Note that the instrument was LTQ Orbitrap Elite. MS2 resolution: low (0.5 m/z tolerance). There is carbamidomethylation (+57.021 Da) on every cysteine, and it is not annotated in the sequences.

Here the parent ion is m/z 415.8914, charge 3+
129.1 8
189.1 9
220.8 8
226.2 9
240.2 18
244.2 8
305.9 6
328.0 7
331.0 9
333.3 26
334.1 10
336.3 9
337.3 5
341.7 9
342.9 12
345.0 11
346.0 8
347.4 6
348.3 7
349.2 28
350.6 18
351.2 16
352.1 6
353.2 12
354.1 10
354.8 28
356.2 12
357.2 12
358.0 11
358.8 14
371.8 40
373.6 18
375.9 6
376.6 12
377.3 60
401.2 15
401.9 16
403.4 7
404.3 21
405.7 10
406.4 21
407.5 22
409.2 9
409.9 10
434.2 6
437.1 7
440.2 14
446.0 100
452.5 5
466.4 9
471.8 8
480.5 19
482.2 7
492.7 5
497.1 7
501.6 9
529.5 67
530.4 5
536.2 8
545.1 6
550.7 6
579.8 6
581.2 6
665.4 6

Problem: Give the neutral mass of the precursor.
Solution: A neutral mass of 1244.652 Da follows from (m/z − 1.00728) × 3.

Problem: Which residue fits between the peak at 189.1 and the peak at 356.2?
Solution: The two peaks differ by 167.1; this matches serine (S) with phosphorylation, residue mass 167.0.

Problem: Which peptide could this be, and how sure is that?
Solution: {"STS[Phospho]PKPKPVPK": "very high"}

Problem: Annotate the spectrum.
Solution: 244.2: y2, 440.2: y4, 665.4: y6, 333.3: y6^2+, 446.0: y8^2+, 529.5: y9^2+, 579.8: y10^2+, 189.1: b2, 356.2: b3, 581.2: b5, 129.1: y1-H2O, 226.2: y2-H2O, 480.5: y9-H3PO4^2+, 354.8: b7-H3PO4^2+, 403.4: b8-H3PO4^2+, 328.0: a3, 501.6: b9^2+ or b10-H3PO4^2+, 409.9: parent-H2O^3+

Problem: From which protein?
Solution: E3 ubiquitin-protein ligase MYCBP2 (Mycbp2, Q7TPH6), residues 2968 to 2978.

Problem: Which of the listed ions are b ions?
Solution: b2, b3 and b5.

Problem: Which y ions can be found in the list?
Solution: y2, y4, y6, y8, y9 and y10.

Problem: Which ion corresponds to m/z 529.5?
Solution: The signal at m/z 529.5 corresponds to y9^2+, namely the last 9 residues (SPKPKPVPK), charge 2+.